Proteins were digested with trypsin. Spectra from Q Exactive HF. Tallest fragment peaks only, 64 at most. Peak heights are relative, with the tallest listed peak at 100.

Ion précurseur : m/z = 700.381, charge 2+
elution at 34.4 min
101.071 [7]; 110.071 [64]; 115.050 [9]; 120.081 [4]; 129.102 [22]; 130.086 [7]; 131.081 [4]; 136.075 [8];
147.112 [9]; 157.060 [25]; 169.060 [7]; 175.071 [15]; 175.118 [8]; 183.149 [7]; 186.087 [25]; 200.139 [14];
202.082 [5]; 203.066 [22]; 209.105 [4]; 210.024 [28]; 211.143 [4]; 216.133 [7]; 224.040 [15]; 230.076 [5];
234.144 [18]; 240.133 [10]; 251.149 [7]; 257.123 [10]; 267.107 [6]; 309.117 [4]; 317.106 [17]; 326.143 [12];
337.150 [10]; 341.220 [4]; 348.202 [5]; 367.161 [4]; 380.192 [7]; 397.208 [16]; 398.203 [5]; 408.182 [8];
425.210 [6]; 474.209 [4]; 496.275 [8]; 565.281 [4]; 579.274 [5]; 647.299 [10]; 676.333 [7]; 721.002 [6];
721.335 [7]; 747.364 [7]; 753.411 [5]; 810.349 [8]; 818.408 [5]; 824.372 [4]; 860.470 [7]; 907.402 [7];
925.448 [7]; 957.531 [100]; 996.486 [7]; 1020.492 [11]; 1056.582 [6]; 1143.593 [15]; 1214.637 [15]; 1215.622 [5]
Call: GQASVPTTLQLER, fairly high
Modified residues: none
Formula: C59H102N18O21
Calculated mass: 1398.7467 Da
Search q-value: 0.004
Stretches of unproven order: G1-Q2, S4-V5, P6-E12
Fragment ions:
y8 957.53
b2 186.09
b4-18 326.14
b3 257.12
y1 175.12
b2-17 169.06
imm. Q 101.07
b5-18 425.21
Probable second peptide in the scan: SDNLPLHENGMQIHAFAGDKEVYSK, charge 4, m/z 700.84; its peaks: y1 147.11, b2 203.07, y2 234.14, b3 317.11, y3 397.21, y4 496.28, y6 753.41